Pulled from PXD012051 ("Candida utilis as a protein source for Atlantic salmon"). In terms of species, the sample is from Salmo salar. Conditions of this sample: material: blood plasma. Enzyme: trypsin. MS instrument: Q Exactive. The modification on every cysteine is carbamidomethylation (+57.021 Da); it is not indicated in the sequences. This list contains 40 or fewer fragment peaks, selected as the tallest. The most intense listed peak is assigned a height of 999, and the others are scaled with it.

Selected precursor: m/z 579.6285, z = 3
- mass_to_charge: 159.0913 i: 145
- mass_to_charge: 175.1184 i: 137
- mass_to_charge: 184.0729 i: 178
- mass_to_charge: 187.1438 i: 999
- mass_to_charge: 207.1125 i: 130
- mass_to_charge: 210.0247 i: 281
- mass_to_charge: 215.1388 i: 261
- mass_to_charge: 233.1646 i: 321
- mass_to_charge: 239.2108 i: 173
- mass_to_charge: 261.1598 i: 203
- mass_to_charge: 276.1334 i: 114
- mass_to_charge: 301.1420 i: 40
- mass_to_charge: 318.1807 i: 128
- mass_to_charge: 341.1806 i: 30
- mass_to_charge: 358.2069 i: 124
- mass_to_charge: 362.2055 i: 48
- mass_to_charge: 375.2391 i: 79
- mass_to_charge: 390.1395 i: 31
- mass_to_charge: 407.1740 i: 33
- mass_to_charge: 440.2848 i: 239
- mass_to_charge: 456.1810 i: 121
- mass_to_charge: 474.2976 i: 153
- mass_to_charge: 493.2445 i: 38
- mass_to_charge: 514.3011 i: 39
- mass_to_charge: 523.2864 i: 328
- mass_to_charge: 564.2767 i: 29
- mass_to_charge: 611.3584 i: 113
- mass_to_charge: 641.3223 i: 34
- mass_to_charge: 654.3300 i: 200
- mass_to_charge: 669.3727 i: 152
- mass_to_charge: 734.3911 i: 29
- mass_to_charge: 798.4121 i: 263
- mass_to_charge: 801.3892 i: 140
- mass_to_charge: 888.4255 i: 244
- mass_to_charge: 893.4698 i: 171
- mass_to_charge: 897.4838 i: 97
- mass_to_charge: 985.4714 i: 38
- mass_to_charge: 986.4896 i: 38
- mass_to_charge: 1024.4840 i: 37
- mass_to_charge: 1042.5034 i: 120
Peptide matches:
1. TIFLGYGPSFMFQTK 0.99
Formula: C84H121N17O21S | Monoisotopic mass: 1735.8644 Da | Precursor mass error: -0.4 ppm | Bond coverage: 8 of 14 | Neutral mass: 1735.864 Da | Order taken from the database: T1-I2, L4-Y6, F12-K15
Fragment assignments: 187.1438: a2 | 523.2864: y4 | 233.1646: int. IF-CO | 215.1388: b2 | 888.4255: y7 | 261.1598: int. IF | 654.3300: y5 | 801.3892: y6 | 318.1807: int. FLG | 358.2069: y3-H2O | 1042.5034: y9 | 276.1334: int. FQ | 362.2055: b3 | 514.3011: b5-H2O | 493.2445: y8++ | 985.4714: y8 | 1024.4840: y9-H2O | 407.1740: int. MFQ | 734.3911: b7-H2O